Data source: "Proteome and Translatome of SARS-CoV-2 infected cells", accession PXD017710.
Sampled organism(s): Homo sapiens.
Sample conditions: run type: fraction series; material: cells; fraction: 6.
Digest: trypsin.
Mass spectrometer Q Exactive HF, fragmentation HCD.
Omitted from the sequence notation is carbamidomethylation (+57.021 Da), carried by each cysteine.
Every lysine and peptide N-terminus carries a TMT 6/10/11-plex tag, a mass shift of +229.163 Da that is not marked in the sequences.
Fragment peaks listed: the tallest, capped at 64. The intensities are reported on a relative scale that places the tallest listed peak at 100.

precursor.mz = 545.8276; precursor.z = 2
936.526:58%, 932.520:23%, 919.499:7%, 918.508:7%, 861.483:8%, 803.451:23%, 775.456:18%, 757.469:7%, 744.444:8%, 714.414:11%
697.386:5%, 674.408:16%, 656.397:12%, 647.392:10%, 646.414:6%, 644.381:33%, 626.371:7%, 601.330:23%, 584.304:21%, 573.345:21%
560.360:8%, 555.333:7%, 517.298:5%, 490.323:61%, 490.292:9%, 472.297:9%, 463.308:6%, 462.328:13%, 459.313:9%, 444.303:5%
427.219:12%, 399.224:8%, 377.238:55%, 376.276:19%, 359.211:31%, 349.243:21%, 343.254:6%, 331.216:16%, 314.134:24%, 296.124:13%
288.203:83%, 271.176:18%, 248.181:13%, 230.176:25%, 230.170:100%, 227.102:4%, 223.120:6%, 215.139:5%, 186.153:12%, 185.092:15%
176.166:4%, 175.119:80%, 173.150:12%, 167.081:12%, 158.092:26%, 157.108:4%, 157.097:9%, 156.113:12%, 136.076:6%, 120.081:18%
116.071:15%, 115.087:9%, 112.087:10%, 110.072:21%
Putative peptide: FLPSELR, 0.99
Bonds covered: 5 of 6
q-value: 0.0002
Protein: Talin-1 (TLN1, Q9Y490)
Residues: 2532-2538
Organism: Homo sapiens
Measured neutral mass: 1089.641 Da
Matched peaks: 112.087: immonium R-NH3, 120.081: immonium F, 157.097: int PS-CO, 157.108: y1-H2O, 158.092: y1-NH3, 167.081: int PS-H2O, 175.119: y1, 185.092: int PS, 230.170: cleaved tag, 271.176: y2-NH3, 288.203: y2, 296.124: int PSE-H2O, 314.134: int PSE, 349.243: a1, 377.238: b1, 427.219: int LPSE, 462.328: a2, 490.323: b2, 584.304: y5-NH3, 601.330: y5, 646.414: a4, 656.397: b4-H2O, 674.408: b4, 697.386: y6-NH3, 714.414: y6, 775.456: a5, 803.451: b5